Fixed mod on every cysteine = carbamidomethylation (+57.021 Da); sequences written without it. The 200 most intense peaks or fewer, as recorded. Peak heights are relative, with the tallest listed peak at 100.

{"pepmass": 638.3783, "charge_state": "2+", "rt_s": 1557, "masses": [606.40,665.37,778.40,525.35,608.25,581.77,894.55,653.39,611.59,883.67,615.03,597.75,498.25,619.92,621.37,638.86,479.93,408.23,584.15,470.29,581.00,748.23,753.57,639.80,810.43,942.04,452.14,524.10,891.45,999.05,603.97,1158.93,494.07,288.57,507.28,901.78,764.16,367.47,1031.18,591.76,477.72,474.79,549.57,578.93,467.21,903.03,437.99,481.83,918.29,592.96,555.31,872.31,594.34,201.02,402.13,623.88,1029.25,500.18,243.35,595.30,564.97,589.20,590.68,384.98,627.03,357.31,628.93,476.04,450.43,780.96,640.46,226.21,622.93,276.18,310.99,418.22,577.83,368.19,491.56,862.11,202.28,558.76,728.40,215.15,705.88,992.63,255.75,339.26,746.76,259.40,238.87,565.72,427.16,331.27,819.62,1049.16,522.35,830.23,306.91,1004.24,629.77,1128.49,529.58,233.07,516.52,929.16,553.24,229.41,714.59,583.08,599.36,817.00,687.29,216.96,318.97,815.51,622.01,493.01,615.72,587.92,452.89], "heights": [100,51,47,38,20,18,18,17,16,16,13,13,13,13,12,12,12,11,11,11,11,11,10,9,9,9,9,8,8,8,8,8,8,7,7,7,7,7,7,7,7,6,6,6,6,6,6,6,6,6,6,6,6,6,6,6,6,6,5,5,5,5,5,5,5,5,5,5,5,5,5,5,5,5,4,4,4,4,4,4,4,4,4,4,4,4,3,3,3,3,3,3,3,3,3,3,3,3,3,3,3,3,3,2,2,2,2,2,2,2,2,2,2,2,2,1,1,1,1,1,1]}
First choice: ILGTLIGTGM(+15.99)KR (confident, 99%)
Mods: oxidation on M10
Molecular formula: C55H102N16O16S
Theoretical neutral mass: 1274.7380 Da
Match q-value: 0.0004
Taxon: Trichococcus patagoniensis
Precursor neutral mass: 1274.742 Da
Order not shown by the fragments: G9-R12
Marked peaks:
ion	m/z
y4	507.28
y5	608.25
y6	665.37
y7	778.40
y8	891.45
y9	992.63
y10++	525.35
y11++	581.77
b5	498.25
b6	611.59
a4	357.31
a5	470.29

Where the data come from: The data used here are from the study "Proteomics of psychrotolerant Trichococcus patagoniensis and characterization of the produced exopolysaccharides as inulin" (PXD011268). organism=Trichococcus patagoniensis. Conditions of this sample: strain: DSM 18806T; material: cells; treatment: growth at 30 °C; extract: French press lysate, in-gel tryptic digest; fraction: gel slice c. Digest: trypsin. Measured on LTQ Orbitrap (CID). Fragment masses are of low resolution, good to about 0.5 m/z.